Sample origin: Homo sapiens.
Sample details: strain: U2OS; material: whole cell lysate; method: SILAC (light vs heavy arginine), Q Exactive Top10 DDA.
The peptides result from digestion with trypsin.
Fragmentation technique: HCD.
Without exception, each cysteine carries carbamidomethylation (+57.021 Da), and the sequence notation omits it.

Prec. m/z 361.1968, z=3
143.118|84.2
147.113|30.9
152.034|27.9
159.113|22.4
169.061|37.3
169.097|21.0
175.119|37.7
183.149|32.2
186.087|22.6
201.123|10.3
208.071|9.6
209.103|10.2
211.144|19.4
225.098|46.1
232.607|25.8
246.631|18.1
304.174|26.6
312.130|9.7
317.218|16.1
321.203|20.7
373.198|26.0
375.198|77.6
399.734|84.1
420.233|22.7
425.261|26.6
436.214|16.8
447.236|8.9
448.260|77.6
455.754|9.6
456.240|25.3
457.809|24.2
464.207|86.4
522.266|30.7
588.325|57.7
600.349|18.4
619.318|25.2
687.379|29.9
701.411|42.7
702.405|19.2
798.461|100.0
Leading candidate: GQ[+0.9840]PPLYHLR
Confidence: 85%
Could also be: GQPPLYHLR selected as M+1 (10%)
Modifications: deamidation on Q2; Theoretical neutral mass: 1080.5716 Da; Explained intensity: 35%; Backbone bonds with an ion: 6 of 8; Source protein: Metaxin-3 (MTX3, Q5HYI7); Position in protein: 155-163; Species: Homo sapiens; Precursor neutral mass: 1080.569 Da
Identified fragments (best match): 798.46 is y6, 399.73 is y6 2+, 448.26 is y7 2+, 588.33 is y4, 701.41 is y5, 175.12 is y1, 169.06 is b2-H2O, 425.26 is y3